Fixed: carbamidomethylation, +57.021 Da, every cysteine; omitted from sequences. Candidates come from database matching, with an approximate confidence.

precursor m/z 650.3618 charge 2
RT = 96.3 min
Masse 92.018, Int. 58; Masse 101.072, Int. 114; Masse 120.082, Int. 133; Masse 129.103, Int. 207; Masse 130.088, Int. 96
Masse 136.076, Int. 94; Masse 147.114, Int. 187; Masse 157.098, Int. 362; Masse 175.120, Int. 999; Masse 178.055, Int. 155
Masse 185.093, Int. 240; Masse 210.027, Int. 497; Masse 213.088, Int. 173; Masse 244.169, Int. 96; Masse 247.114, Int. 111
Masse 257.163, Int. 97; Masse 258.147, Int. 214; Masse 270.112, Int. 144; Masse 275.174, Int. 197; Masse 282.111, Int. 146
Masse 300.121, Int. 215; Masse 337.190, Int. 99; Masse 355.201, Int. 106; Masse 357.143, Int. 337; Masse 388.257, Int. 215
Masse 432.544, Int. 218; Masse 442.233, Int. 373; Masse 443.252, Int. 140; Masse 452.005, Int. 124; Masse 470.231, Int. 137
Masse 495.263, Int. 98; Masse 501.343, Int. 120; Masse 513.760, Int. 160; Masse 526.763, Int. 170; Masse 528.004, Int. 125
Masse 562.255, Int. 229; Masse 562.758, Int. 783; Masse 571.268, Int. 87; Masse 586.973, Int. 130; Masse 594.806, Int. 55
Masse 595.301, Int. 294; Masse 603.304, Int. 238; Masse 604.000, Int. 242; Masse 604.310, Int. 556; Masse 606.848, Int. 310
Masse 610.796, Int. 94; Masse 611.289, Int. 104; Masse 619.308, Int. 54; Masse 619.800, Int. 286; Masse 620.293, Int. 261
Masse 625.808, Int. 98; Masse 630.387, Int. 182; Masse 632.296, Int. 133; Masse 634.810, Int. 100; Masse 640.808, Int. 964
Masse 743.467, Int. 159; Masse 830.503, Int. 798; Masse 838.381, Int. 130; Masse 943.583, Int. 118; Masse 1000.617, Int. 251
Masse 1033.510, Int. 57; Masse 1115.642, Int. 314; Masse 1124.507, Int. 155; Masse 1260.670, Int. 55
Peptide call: SPDGISIELLQK
Match confidence: 0.35
Close rivals: SPDGISIEILQK (0.30); SPDGISIELIQK (0.30)
Leucine and isoleucine cannot be told apart here.
Observed mass: 1298.709 Da
Assigned peaks for the first candidate: 147.114 = y1+; 275.174 = y2+; 388.257 = y3+; 501.343 = y4+; 630.387 = y5+; 743.467 = y6+; 830.503 = y7+; 943.583 = y8+; 1000.617 = y9+; 1115.642 = y10+; 606.848 = y11++; 185.093 = b2+; 300.121 = b3+; 357.143 = b4+; 470.231 = b5+; 129.103 = y1-H2O+; 130.088 = y1-NH3+; 257.163 = y2-H2O+; 258.147 = y2-NH3+; 282.111 = b3-H2O+; 157.098 = a2+; 442.233 = a5+; 270.112 = int PDG; 443.252 = int ISIE; 101.072 = imm Q

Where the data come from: The protease here was trypsin. Acquired on Q Exactive.